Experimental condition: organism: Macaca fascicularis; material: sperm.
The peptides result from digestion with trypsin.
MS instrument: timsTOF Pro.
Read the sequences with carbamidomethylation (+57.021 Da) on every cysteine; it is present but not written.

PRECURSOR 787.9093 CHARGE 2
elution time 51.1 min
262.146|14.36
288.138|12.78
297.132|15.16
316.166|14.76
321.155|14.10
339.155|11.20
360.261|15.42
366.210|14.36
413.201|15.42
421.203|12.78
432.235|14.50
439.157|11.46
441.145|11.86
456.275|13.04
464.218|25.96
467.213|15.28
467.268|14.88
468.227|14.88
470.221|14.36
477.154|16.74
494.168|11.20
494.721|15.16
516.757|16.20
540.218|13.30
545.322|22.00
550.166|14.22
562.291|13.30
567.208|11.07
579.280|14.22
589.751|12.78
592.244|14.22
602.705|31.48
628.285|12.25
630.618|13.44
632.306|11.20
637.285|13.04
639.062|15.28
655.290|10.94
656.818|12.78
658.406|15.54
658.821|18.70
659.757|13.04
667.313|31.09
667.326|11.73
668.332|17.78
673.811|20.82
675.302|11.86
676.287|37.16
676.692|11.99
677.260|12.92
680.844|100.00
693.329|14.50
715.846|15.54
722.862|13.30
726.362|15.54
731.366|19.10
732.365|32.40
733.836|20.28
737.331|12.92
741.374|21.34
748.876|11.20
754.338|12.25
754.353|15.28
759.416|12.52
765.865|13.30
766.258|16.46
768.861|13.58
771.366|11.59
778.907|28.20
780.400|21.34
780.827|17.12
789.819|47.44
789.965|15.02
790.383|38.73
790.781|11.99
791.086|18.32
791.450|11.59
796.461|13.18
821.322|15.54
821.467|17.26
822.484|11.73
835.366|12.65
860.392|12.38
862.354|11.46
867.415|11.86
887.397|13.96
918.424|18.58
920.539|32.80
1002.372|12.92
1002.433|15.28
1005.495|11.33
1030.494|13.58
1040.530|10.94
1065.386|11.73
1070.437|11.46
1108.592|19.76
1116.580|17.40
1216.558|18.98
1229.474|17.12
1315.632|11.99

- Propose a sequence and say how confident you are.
  - ITHDGMVYLADVLK - 99%

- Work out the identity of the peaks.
  680.844 y12++
920.539 y8
778.907 prec-H2O++
545.322 y5
1108.592 y10
731.366 y13++
1216.558 b11
821.467 y7
658.406 y6
467.213 b4
754.353 b7
1030.494 b9
722.862 y13-NH3++
456.275 y4-H2O
288.138 internal GMV
1315.632 b12
655.290 b6